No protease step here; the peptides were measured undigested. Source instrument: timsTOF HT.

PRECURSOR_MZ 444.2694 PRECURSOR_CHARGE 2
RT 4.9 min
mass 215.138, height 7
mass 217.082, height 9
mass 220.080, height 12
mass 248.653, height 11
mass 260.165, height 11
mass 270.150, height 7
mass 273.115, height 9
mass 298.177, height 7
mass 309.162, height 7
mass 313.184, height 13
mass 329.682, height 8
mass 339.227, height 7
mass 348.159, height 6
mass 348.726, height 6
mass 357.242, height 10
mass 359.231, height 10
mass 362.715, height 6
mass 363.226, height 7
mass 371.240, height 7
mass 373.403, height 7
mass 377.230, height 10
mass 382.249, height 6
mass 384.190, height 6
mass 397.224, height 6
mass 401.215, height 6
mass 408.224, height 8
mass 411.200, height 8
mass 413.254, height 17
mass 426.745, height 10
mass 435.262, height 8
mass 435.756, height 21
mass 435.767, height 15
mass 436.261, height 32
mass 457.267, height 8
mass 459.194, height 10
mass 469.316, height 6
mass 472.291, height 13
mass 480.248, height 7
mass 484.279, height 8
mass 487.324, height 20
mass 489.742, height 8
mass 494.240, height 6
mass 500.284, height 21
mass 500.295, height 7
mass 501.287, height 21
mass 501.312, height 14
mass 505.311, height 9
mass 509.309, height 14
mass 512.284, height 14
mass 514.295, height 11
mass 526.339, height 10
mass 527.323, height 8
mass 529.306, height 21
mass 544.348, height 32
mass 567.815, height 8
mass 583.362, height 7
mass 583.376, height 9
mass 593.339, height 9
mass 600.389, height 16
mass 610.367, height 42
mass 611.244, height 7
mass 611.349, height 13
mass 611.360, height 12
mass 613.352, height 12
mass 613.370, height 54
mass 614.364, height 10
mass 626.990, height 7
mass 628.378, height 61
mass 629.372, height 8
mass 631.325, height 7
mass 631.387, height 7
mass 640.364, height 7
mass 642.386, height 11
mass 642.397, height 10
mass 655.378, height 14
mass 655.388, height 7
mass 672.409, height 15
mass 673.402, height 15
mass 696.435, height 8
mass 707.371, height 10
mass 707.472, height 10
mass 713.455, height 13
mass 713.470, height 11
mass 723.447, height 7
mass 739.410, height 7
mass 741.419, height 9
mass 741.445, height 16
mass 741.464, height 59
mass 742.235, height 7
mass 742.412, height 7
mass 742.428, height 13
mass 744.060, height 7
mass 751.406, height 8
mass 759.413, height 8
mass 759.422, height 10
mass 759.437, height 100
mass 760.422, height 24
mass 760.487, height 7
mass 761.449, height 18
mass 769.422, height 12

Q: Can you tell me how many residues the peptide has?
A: It has 8 residues.

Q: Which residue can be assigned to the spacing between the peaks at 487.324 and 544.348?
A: That is a gap of 57.024, so it matches glycine (G) (residue mass 57.021).

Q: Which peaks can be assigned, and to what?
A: 260.165: y(2) +LQ; 359.231: y(3) +V; 487.324: y(4) +K; 544.348: y(5) +G; 672.409: y(6) +Q; 759.437: y(7) +S; 401.215: b(4); 529.306: b(5) +K; 628.378: b(6) +V; 741.464: b(7) +L; 371.240: b(7)^2; 469.316: y(4)-H2O; 527.323: y(5)-NH3; 655.378: y(6)-NH3; 741.419: y(7)-H2O; 742.412: y(7)-NH3; 384.190: b(4)-NH3; 512.284: b(5)-NH3; 610.367: b(6)-H2O; 611.349: b(6)-NH3; 723.447: b(7)-H2O; 600.389: a(6); 713.470: a(7); 435.262: parent-H2O^2; 435.756: parent-NH3^2; 413.254: internal QGKV

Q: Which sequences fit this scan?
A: KSQGKVLQ
How sure: almost certain

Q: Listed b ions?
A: b4, b5, b6 and b7.

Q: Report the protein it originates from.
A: 10 kDa heat shock protein, mitochondrial (Hspe1, Q64433), residues 36 to 43; the same sequence is also encoded elsewhere (other genes: 1).